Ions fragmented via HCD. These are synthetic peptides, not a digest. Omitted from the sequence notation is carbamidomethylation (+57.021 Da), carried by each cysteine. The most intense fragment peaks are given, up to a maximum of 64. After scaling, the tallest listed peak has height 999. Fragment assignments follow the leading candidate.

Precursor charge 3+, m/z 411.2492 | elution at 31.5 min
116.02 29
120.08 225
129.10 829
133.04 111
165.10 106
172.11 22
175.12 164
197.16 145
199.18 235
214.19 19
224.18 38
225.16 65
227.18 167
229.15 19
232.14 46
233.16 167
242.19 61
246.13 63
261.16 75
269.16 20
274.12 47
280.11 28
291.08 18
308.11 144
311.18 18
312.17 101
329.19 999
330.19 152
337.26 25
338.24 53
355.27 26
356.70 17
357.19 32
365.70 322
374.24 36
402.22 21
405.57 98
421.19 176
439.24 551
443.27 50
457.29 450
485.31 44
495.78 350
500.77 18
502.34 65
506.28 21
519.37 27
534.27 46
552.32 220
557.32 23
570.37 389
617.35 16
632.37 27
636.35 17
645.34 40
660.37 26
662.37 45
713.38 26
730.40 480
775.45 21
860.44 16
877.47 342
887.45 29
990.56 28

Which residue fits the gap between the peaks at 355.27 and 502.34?
The spacing of 147.07 matches phenylalanine (F), whose residue mass is 147.07.

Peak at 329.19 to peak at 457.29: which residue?
The gap equals 128.10 and corresponds to lysine (K), which has a residue mass of 128.09.

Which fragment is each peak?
{"120.08": "immonium F", "133.04": "immonium C(cam)", "165.10": "y3 2+", "175.12": "y1", "199.18": "internal LL-CO", "214.19": "a2", "224.18": "b2-H2O", "225.16": "b2-NH3", "227.18": "internal LL", "229.15": "y4 2+", "232.14": "y2", "233.16": "internal LF-CO", "242.19": "b2", "246.13": "internal CI-CO", "261.16": "internal LF", "274.12": "internal CI", "280.11": "internal FC-CO", "308.11": "internal FC", "311.18": "y3-H2O", "312.17": "y3-NH3", "329.19": "y3", "337.26": "b3-H2O", "338.24": "b3-NH3", "355.27": "b3", "357.19": "y6-NH3 2+", "365.70": "y6 2+", "374.24": "internal LLF", "402.22": "internal CIK", "405.57": "precursor-NH3 3+", "421.19": "internal LFC", "439.24": "y7 2+", "457.29": "y4", "485.31": "b4-NH3", "495.78": "y8 2+", "502.34": "b4", "534.27": "internal LLFC", "552.32": "y9 2+", "570.37": "y5", "645.34": "b5-NH3", "662.37": "b5", "713.38": "y6-NH3", "730.40": "y6", "775.45": "b6", "860.44": "y7-NH3", "877.47": "y7"}

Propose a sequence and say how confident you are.
KLLFCIKPGR (prob. 0.99)

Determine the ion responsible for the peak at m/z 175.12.
The ion y1 accounts for m/z 175.12: the last residue (R), charge 1+.

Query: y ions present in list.
y1, y2, y3, y4, y5, y6, y7, y8 and y9.

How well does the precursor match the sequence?
The calculated m/z is 411.2496, so the error is -1.1 ppm.

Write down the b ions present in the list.
b2, b3, b4, b5 and b6.